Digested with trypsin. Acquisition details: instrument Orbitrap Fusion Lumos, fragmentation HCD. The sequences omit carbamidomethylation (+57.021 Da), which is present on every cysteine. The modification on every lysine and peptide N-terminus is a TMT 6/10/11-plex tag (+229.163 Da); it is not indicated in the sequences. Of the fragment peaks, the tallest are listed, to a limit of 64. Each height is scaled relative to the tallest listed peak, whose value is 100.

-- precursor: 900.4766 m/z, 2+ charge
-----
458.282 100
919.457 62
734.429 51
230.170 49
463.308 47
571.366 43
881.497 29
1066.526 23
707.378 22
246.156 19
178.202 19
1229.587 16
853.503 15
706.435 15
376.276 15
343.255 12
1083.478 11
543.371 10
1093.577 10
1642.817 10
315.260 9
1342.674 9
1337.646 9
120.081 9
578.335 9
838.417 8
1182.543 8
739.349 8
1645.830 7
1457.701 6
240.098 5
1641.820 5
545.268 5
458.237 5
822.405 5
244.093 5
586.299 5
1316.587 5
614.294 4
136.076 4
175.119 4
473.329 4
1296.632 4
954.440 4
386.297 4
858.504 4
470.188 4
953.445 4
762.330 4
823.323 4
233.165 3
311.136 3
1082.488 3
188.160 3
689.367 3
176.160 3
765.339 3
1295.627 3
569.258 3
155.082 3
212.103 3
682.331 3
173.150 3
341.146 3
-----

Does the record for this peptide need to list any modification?
No, none to report.

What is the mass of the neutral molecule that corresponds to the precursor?
Multiplying (m/z − 1.00728) by 2 gives a neutral mass of 1798.939 Da.

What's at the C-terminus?
K, that is, lysine.

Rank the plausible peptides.
LDIYFPDEDSK
Chance of being right: 99%

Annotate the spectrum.
120.081 imm F
136.076 imm Y
230.170 whole tag
315.260 a1
343.255 b1
376.276 y1
458.282 b2
463.308 y2
543.371 a3
571.366 b3
578.335 y3
689.367 y4-H2O
706.435 a4
707.378 y4
734.429 b4
822.405 y5
853.503 a5
881.497 b5
919.457 y6
1066.526 y7
1093.577 b7
1229.587 y8
1337.646 b9
1342.674 y9
1457.701 y10

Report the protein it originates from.
Kynurenine formamidase (Afmid, Q8K4H1), residues 74 to 84.